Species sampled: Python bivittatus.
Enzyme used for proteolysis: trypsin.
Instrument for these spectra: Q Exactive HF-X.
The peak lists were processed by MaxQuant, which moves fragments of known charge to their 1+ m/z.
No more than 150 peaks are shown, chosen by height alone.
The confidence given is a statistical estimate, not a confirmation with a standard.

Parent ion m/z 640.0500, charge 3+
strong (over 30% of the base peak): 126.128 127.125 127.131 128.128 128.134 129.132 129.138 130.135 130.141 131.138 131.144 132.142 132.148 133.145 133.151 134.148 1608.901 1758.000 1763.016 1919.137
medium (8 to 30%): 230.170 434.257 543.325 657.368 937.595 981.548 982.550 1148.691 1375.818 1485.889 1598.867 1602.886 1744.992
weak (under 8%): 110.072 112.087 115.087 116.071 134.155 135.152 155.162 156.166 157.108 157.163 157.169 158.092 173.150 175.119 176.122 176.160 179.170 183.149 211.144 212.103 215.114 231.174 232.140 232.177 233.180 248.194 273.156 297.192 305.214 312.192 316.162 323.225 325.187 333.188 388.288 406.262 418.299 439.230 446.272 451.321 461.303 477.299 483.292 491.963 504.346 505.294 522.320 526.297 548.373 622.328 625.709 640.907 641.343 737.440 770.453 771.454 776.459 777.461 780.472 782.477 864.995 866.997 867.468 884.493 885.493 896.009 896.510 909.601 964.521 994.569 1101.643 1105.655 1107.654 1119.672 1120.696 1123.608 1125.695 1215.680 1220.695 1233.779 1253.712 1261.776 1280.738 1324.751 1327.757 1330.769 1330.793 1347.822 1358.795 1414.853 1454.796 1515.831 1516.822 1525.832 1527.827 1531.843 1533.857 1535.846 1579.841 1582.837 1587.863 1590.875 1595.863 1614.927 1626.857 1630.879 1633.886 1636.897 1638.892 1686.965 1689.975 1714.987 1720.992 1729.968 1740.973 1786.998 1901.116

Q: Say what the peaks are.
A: 131.138 = reporter, 133.151 = reporter, 132.148 = reporter, 130.135 = reporter, 132.142 = reporter, 128.128 = reporter, 127.125 = reporter, 128.134 = reporter, 129.138 = reporter, 129.132 = reporter, 134.148 = reporter, 133.145 = reporter, 130.141 = reporter, 126.128 = reporter, 127.131 = reporter, 131.144 = reporter, 1375.818 = b7, 937.595 = b3, 981.548 = y9, 543.325 = y5, 1148.691 = b5, 434.257 = b1, 657.368 = y6, 175.119 = y1, 1261.776 = b6, 305.214 = cleaved tag, 505.294 = b2, 1233.779 = a6, 526.297 = y5-NH3, 333.188 = y3, 909.601 = a3, 232.140 = y2, 316.162 = y3-NH3, 158.092 = y1-NH3, 964.521 = y9-NH3, 867.468 = y8-NH3, 406.262 = a1, 770.453 = y7, 1347.822 = a7, 112.087 = imm R-NH3, 885.493 = y8 13C, 884.493 = y8, 1358.795 = b7-NH3, 215.114 = y2-NH3, 157.108 = y1-H2O, 134.155 = reporter, 1120.696 = a5, 477.299 = a2, 135.152 = reporter, 176.122 = y1 13C, 446.272 = y4

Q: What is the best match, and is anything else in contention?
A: [TMTpro]-EAK[TMTpro]PNINPITGR
Probability correct: 99%

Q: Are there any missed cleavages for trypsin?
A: It has none.

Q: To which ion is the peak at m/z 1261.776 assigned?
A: The peak at m/z 1261.776 belongs to b6, i.e. the first 6 residues (EAKPNI), charge 1+.

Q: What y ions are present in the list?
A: y1, y2, y3, y4, y5, y6, y7, y8 and y9.